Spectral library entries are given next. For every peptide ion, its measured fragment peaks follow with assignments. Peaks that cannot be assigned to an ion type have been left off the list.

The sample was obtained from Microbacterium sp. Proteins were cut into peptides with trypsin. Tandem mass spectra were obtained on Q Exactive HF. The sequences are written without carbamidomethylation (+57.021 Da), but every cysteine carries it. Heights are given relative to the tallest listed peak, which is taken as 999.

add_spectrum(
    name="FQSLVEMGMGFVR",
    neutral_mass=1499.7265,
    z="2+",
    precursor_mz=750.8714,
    moz=np.array([120.081, 173.128, 175.119, 188.102, 198.088, 201.123, 216.098, 229.119, 248.140, 259.108, 274.189, 276.134, 282.181, 300.190, 311.172, 329.181, 345.156, 363.167, 458.240, 478.278, 609.315, 666.340, 780.349, 797.382, 926.425, 1025.491, 1138.578, 1207.588, 1225.609, 1336.650]),
    i=np.array([999, 49, 111, 11, 18, 67, 34, 11, 16, 198, 12, 371, 15, 39, 11, 18, 193, 133, 65, 69, 34, 201, 11, 247, 440, 428, 164, 20, 734, 19]),
    ann=["Imm-F", "internal SL-CO", "y(1)", "internal QS-CO", "internal QS-H2O", "internal SL", "internal QS", "internal VE", "a(2)", "b(2)-NH3", "y(2)", "b(2)", "internal SLV-H2O", "internal SLV", "internal QSL-H2O", "internal QSL", "b(3)-H2O", "b(3)", "b(4)-H2O", "y(4)", "y(5)", "y(6)", "y(7)-NH3", "y(7)", "y(8)", "y(9)", "y(10)", "y(11)-H2O", "y(11)", "y(12)-NH3"]
)
Estimated confidence: near certain, 99%